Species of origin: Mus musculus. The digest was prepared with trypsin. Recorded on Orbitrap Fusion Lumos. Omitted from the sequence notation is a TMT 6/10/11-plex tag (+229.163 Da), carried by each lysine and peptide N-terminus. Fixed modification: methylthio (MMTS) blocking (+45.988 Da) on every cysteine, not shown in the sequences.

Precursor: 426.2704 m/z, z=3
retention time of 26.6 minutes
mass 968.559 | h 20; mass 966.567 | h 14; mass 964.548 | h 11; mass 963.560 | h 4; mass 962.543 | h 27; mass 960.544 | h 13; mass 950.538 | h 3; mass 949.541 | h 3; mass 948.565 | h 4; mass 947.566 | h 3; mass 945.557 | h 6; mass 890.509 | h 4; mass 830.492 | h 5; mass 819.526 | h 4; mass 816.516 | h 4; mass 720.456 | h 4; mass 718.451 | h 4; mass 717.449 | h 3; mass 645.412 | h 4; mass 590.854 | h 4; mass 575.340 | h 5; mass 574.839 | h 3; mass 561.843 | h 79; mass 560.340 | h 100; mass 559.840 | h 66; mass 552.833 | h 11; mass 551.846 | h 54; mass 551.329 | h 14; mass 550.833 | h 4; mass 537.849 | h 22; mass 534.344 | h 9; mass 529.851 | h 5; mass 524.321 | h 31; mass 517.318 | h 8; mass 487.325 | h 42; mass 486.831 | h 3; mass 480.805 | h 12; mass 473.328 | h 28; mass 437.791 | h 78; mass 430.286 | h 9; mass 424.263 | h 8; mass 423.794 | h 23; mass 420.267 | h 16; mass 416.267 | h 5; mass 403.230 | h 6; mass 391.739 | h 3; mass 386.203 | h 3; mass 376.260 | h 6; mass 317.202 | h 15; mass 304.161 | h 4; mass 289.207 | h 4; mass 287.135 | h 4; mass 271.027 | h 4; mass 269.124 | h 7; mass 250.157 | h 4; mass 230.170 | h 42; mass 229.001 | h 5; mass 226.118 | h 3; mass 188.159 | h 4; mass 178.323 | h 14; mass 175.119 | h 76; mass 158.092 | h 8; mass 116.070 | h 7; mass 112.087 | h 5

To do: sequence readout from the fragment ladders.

The 3+ precursor at m/z 426.2704 corresponds to a neutral mass of 1275.789 Da.

y fragments, read from the C-terminus, starting with one water and one proton (19.018):
y1 175.119: +156.101 = R
y2 304.161: +129.042 = E
y3 403.230: +99.069 = V
Mass difference, last y ion to MH+: 873.57 = a gap, not read here

With a proton (1.007) as the starting point, the b ladder from the N-terminus reads:
b1 317.202: +316.195 = S with the terminal +229.16
b2 430.286: +113.084 = L/I
b3 517.318: +87.032 = S

Between the cleavages of b 517.318 and y 403.230, by the precursor mass: 357.26 = K(+229.16)

SLSKVER matches; calculated mass 1275.792 Da. The mass differences alone cannot distinguish L from I.

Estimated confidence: 99%
Assigned peaks: 112.087 [imm(R-NH3)] | 158.092 [y1-NH3] | 175.119 [y1] | 230.170 [whole tag] | 287.135 [y2-NH3] | 289.207 [a1] | 304.161 [y2] | 317.202 [b1] | 386.203 [y3-NH3] | 403.230 [y3] | 420.267 [parent-H2O(3+)] | 424.263 [y5(2+)] | 430.286 [b2] | 437.791 [b4(2+)] | 480.805 [y6(2+)] | 487.325 [b5(2+)] | 517.318 [b3] | 551.846 [b6(2+)] | 830.492 [y5-NH3]